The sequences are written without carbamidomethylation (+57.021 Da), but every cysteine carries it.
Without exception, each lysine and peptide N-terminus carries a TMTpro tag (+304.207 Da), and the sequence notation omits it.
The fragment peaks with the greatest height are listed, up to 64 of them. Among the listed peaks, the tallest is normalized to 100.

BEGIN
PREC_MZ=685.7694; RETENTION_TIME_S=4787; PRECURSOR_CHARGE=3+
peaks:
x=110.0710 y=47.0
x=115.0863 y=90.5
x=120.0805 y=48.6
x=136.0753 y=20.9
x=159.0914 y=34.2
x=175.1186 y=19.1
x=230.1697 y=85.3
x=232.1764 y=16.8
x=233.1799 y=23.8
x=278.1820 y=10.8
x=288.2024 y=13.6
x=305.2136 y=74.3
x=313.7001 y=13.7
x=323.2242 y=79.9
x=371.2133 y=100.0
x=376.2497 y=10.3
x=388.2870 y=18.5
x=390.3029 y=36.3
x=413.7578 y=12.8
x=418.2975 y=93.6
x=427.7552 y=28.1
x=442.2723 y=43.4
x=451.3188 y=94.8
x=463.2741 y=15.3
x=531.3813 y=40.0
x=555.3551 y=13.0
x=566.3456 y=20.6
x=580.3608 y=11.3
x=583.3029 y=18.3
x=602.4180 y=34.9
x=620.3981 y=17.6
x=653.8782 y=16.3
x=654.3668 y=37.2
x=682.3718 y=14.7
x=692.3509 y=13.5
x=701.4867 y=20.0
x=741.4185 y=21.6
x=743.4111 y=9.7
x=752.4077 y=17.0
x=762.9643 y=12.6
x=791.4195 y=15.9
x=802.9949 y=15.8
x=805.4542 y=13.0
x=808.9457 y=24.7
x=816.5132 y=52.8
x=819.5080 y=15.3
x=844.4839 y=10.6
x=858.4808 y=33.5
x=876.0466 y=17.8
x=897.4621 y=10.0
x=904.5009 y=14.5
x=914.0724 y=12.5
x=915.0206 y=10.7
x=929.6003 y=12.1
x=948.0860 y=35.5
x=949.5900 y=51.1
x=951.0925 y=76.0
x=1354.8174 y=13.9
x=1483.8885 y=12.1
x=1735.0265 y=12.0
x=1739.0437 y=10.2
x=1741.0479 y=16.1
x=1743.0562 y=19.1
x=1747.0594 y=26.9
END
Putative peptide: no confident match

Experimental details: Organism of origin: Homo sapiens. Cleaved with trypsin. Spectra from Orbitrap Exploris 480, fragmentation method HCD.